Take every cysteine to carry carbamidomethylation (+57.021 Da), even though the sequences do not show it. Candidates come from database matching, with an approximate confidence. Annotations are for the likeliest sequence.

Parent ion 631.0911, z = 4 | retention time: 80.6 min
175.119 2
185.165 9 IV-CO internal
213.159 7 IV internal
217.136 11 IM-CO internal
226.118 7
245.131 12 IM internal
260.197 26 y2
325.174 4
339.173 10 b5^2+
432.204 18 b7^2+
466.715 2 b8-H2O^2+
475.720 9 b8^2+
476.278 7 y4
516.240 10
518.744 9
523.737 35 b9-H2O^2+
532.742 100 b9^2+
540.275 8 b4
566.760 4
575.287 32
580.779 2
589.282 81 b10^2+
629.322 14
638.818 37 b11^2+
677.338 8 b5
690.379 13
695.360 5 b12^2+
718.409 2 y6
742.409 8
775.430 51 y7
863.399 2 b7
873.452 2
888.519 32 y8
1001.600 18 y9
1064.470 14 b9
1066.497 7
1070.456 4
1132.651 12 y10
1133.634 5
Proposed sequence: [+26.0157]-ELRDHADSNIVIMLIGNKTDLK [75%]; alternatively anything else [25%]

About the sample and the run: Sample organism: Arabidopsis thaliana. Experimental condition: strain: Col-0; material: roots; treatment: naphthyl acetic acid; dose: 5 µM; time: 3 days after treatment (17 days growth); medium: 0.3x Murashige and Skoog, 1% sucrose, liquid; extract: anti-GFP co-immunoprecipitation of crosslinked microsomes. Proteolysis: trypsin. Tandem mass spectra were obtained on Q Exactive.